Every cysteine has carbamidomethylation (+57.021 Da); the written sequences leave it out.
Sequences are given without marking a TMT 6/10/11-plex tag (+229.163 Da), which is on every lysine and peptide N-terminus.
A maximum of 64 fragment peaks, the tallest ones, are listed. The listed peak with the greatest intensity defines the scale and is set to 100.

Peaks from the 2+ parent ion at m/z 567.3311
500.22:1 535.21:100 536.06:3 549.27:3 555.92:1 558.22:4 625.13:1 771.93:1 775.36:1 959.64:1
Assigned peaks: no assignments
Likeliest peptide: no confident match
Observed mass: 1132.648 Da

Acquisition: Sampled organism(s): Saccharomyces cerevisiae. Conditions of this sample: run type: fraction series; method: TMT 2-plex, multinotch SPS-MS3, Orbitrap Fusion; fraction: super-fraction 9. MS2 resolution: low (0.5 m/z tolerance).